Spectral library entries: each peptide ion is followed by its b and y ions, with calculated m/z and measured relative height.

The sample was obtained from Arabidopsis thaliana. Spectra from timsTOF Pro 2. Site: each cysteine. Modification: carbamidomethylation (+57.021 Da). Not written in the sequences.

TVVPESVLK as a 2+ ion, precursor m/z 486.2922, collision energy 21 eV
201.123 669 b2
300.192 522 b3
446.297 477 y4
575.340 298 y5
672.393 939 y6
771.461 999 y7

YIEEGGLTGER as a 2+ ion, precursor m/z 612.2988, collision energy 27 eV
277.155 288 b2
406.197 683 b3
632.336 654 y6
689.358 999 y7
818.400 755 y8
947.443 712 y9
1049.479 618 b10
1060.527 654 y10

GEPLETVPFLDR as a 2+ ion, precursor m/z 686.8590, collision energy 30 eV
526.251 867 b5
627.298 496 b6
647.351 380 y5
726.367 70 b7
746.420 651 y6
847.467 728 y7
976.510 999 y8
1089.594 441 y9
1186.647 441 y10

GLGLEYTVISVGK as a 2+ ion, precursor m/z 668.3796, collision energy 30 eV
602.387 999 y6
703.435 790 y7
866.498 523 y8
995.541 190 y9
1108.625 352 y10
1165.646 533 y11

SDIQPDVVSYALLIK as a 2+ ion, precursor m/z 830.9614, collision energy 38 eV
373.281 999 y3
444.209 268 b4
755.357 179 b7
807.497 544 y7
854.425 763 b8
906.566 439 y8
1005.634 796 y9
1120.661 512 y10
1217.714 398 y11
1345.773 528 y12

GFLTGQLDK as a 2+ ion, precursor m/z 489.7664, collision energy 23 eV
262.140 553 y2
476.250 415 b5
560.304 936 y5
661.352 811 y6
717.393 314 b7
774.436 999 y7